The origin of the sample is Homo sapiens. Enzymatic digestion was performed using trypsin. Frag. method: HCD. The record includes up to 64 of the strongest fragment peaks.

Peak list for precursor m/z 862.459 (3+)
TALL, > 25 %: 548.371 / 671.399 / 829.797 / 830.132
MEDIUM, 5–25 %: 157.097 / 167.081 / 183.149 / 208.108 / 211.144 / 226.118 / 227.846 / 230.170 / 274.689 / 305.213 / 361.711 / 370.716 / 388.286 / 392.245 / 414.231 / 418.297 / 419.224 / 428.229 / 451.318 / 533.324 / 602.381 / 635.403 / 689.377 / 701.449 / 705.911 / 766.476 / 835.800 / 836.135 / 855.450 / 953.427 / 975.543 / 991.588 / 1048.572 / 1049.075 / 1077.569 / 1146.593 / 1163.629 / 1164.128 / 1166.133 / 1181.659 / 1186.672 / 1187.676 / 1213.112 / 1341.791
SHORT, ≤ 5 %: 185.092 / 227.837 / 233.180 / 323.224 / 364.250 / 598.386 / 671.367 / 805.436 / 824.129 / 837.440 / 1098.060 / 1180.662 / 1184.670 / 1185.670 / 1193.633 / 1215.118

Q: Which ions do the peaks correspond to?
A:
p-H3PO4+++ M+1 830.132
p-H3PO4+++ 829.797
y9++ 671.399
b1 392.245
y1 451.318
b9-H3PO4 1146.593
tag ion 305.213
b3 602.381
y17-H3PO4++ M+1 1049.075
b4 701.449
y9 1341.791
y17-H3PO4++ 1048.572
b8 1077.569
y4 766.476
y6 991.588
y10-H3PO4++ 705.911
a1 364.250
y2 598.386

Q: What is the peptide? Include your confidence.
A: {"(+304.21)-SPLVSSSDS(+79.97)PPRPQPAFK(+304.21)": "98%"}

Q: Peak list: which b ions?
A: b1, b3, b4 and b8.

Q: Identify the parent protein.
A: Reticulon-4 (RTN4, Q9NQC3), residues 7 to 24.